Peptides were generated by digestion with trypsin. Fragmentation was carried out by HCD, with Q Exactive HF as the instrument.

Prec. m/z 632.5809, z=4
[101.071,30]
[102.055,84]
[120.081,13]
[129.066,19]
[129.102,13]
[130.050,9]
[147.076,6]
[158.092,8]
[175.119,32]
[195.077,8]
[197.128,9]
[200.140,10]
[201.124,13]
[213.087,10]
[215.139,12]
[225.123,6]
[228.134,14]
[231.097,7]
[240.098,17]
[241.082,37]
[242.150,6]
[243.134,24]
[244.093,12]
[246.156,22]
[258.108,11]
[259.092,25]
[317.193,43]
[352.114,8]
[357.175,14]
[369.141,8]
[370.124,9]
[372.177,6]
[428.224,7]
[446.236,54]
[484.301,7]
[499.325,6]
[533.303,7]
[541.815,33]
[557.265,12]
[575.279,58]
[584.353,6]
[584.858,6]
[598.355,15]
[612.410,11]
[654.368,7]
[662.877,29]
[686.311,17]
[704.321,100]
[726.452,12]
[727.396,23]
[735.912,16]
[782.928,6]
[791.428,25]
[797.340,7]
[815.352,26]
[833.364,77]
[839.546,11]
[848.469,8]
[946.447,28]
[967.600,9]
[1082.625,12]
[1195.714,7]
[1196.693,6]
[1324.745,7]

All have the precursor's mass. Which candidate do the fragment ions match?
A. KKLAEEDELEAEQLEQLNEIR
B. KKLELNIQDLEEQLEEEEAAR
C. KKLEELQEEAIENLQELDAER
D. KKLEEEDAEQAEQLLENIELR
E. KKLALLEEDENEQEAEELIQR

KKLELNIQDLEEQLEEEEAAR, listed as B. Matched b and y ions by option: 2 for A, 22 for B, 3 for C, 3 for D and 2 for E.

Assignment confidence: 99%
Peak annotations:
m/z 101.07: Q immonium
m/z 102.06: E immonium
m/z 129.10: b2^2
m/z 158.09: y1-17
m/z 175.12: y1
m/z 200.14: int(LN-28)
m/z 215.14: int(LE-28)
m/z 225.12: int(LE-18)
m/z 228.13: int(LN)
m/z 231.10: int(EE-28)
m/z 240.10: int(EQ-18)
m/z 241.08: int(EE-18)
m/z 242.15: int(IQ)
m/z 243.13: int(LE)
m/z 244.09: int(QD)
m/z 246.16: y2
m/z 258.11: int(EQ)
m/z 259.09: int(EE)
m/z 317.19: y3
m/z 357.18: int(ELN)
m/z 372.18: int(LEE)
m/z 428.22: y4-18
m/z 446.24: y4
m/z 484.30: b8^2
m/z 499.33: b4
m/z 533.30: b9-17^2
m/z 541.82: b9^2
m/z 557.27: y5-18
m/z 575.28: y5
m/z 598.36: b10^2
m/z 612.41: b5
m/z 654.37: b11-17^2
m/z 662.88: b11^2
m/z 686.31: y6-18
m/z 704.32: y6
m/z 726.45: b6
m/z 727.40: b12^2
m/z 791.43: b13^2
m/z 815.35: y7-18
m/z 833.36: y7
m/z 946.45: y8
m/z 967.60: b8
m/z 1082.63: b9
m/z 1195.71: b10
m/z 1324.75: b11